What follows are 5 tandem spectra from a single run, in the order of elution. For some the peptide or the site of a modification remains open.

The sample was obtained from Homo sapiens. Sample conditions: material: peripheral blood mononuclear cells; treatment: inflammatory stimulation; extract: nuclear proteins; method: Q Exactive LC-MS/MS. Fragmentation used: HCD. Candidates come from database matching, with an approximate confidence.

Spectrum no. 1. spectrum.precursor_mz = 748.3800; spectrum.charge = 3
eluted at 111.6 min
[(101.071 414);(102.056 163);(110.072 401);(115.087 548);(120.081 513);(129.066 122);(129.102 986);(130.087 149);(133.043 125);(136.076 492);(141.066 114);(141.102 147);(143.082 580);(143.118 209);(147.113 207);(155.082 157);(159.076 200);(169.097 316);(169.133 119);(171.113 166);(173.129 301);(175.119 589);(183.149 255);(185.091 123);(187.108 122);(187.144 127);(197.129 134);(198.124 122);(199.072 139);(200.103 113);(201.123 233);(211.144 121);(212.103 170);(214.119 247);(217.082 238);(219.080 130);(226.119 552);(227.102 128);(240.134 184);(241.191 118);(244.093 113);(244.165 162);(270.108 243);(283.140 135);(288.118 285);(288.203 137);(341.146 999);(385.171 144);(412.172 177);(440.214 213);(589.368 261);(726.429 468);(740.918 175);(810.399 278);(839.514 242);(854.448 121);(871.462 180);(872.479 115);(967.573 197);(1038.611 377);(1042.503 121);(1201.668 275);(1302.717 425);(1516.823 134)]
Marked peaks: 175.119 = y1+ +R, 288.203 = y2+ +L, 589.368 = y5+ +SLT, 726.429 = y6+ +H, 839.514 = y7+ +L, 967.573 = y8+ +Q, 1038.611 = y9+ +A, 1201.668 = y10+ +Y, 1302.717 = y11+ +T, 1516.823 = y13+ +DV, 871.462 = y15++ +PQ, 143.082 = b2+ +AA, 214.119 = b3+ +A, 283.140 = b4-H2O+, 115.087 = a2+, 270.108 = int ASE-H2O, 288.118 = int ASE, 341.146 = int PQD, 385.171 = int SEAP, 440.214 = int PQDV, 101.071 = immonium Q, 102.056 = immonium E, 110.072 = immonium H, 136.076 = immonium Y
Likeliest peptide: AAASEAPQDVTYAQLHSLTLR selected as M+1
How sure: possible
Not ruled out: AAASEAPQ[Deamidated]DVTYAQLHSLTLR (unlikely)
Either deamidation, or the instrument picked a heavier isotope.

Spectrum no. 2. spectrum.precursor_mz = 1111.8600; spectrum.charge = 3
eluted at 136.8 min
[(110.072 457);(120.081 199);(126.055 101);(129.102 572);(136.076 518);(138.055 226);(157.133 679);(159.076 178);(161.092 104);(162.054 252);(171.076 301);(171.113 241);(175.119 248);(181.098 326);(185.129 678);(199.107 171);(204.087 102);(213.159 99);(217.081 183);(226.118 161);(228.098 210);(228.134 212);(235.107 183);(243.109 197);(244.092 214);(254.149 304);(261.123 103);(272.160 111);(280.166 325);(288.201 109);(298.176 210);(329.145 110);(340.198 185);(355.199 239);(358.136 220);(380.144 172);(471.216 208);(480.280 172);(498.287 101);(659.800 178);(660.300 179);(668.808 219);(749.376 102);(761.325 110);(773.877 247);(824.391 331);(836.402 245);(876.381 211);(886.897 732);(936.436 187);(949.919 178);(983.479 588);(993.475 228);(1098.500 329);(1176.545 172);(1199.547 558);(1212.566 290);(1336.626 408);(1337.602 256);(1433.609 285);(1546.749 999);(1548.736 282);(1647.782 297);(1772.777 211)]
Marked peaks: 288.201 = y2+ +RI, 749.376 = y7+, 836.402 = y8+ +S, 983.479 = y9+ +F, 1098.500 = y10+ +D, 1199.547 = y11+ +T, 1336.626 = y12+ +H, 668.808 = y12++, 1546.749 = y14+ +PL, 773.877 = y14++, 1647.782 = y15+ +T, 824.391 = y15++, 1176.545 = y21++, 185.129 = b2+ +LA, 272.160 = b3+ +S, 659.800 = y12-H2O++, 660.300 = y12-NH3++, 993.475 = y18-NH3++, 254.149 = b3-H2O+, 355.199 = b4-H2O+, 157.133 = a2+, 159.076 = int AS, 171.113 = int TP-CO, 181.098 = int TP-H2O, 199.107 = int TP, 217.081 = int SE, 228.134 = int NI, 235.107 = int YA, 243.109 = int QN, 244.092 = int DQ, 358.136 = int DQN, 380.144 = int SEY, 471.216 = int DQNI, 110.072 = immonium H, 120.081 = immonium F, 136.076 = immonium Y
Likeliest peptide: LASTGTSEYAAYDQNITPLHTDFSGSSTERI selected as M+1
How sure: probable

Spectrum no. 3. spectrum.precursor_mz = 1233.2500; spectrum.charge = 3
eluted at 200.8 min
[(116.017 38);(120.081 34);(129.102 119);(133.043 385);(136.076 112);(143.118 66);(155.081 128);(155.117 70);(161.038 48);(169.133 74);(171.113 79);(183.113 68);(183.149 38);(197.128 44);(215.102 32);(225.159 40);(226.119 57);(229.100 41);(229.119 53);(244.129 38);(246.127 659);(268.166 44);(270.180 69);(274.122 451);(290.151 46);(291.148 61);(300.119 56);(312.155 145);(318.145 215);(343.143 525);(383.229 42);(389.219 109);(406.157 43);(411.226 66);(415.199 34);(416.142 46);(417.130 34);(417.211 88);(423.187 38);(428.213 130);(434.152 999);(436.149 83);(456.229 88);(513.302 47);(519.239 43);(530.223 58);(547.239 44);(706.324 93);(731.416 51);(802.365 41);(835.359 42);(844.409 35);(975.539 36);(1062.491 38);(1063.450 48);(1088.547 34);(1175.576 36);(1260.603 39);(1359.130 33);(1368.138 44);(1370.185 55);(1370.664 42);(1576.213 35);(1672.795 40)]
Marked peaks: 706.324 = y6+, 835.359 = y7+ +E, 1062.491 = y9+ +NL, 1175.576 = y10+ +L, 274.122 = b2+ +C[Carbamidomethyl]L, 434.152 = b3+ +C[Carbamidomethyl], 547.239 = b4+ +L, 1359.130 = y24-NH3++, 416.142 = b3-H2O+, 133.043 = a1+, 246.127 = a2+, 406.157 = a3+, 519.239 = a4+, 155.081 = int PG, 169.133 = int VP-CO, 197.128 = int VP, 229.119 = int DL, 244.129 = int DK, 268.166 = int LPG, 300.119 = int PSD, 318.145 = int PGY, 417.211 = int PGYV, 428.213 = int PSDK, 136.076 = immonium Y
Likeliest peptide: C[Carbamidomethyl]LC[Carbamidomethyl]LPGYVPSDKPNYC[Carbamidomethyl]TPLNTALNLEKDSDLE selected as M+1
How sure: possible
Not ruled out: C[Carbamidomethyl]LC[Carbamidomethyl]LPGYVPSDKPNYC[Carbamidomethyl]TPLN[Deamidated]TALNLEKDSDLE (unlikely); C[Carbamidomethyl]LC[Carbamidomethyl]LPGYVPSDKPN[Deamidated]YC[Carbamidomethyl]TPLNTALNLEKDSDLE (unlikely)

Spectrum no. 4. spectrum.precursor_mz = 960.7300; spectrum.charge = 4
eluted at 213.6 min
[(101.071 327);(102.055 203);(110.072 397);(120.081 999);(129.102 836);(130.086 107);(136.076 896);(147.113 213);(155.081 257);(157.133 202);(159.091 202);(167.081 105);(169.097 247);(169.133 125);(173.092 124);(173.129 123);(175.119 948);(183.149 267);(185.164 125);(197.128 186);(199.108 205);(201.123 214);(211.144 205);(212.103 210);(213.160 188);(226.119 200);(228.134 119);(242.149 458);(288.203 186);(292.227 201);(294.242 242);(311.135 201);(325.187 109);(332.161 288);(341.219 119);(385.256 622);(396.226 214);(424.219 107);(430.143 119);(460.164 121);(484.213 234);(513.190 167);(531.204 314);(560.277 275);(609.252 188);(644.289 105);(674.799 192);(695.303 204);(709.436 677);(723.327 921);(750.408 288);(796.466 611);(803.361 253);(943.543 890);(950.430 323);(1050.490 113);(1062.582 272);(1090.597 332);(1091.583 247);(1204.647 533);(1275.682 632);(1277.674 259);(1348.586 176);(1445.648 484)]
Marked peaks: 175.119 = y1+ +R, 288.203 = y2+ +I, 385.256 = y3+ +P, 709.436 = y6+ +PLN, 796.466 = y7+ +S, 943.543 = y8+ +F, 1090.597 = y9+ +F, 1204.647 = y10+ +N, 1275.682 = y11+ +A, 325.187 = int PLN, 332.161 = int FSP, 102.055 = immonium E, 110.072 = immonium H, 120.081 = immonium F
Likeliest peptide: SGFHGGHFVHMRGLPFRATEN[Deamidated]DIANFFSPLNPIR
How sure: likely
Not ruled out: SGFHGGHFVHMRGLPFRATENDIANFFSPLNPIR selected as M+1 (unlikely)
Either deamidation, or the instrument picked a heavier isotope.

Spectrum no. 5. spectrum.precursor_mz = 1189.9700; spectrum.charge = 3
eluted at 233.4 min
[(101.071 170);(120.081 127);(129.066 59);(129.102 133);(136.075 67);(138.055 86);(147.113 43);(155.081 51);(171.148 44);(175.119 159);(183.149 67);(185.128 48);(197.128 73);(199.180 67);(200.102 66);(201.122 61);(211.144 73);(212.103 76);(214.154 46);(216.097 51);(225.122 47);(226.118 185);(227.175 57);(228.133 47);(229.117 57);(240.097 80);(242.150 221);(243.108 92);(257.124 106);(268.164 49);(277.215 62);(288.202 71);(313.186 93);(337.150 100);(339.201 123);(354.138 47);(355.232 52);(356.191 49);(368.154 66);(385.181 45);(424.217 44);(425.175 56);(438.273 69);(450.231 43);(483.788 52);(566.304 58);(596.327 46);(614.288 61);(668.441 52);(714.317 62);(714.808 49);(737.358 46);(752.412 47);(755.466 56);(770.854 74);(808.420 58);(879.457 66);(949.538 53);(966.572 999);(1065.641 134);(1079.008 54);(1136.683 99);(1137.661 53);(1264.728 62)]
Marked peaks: 175.119 = y1+ +R, 288.202 = y2+ +I, 668.441 = y6+, 755.466 = y7+ +S, 966.572 = y9+ +PN, 483.788 = y9++, 1065.641 = y10+ +V, 1136.683 = y11+ +A, 1264.728 = y12+ +Q, 201.122 = b2+ +LS, 949.538 = y9-NH3+, 268.164 = int AVP, 313.186 = int QAI, 355.232 = int LQL, 101.071 = immonium Q, 120.081 = immonium F
Likeliest peptide: LSGQTFTTQAISQETLQN[Deamidated]LQLQAVPNSGPIIIR
How sure: unlikely
Not ruled out: LSGQ[Deamidated]TFTTQAISQETLQNLQLQAVPNSGPIIIR (unlikely); LSGQTFTTQ[Deamidated]AISQETLQNLQLQAVPNSGPIIIR (unlikely); LSGQTFTTQAISQETLQ[Deamidated]NLQLQAVPNSGPIIIR (unlikely)
The fragments leave the site open.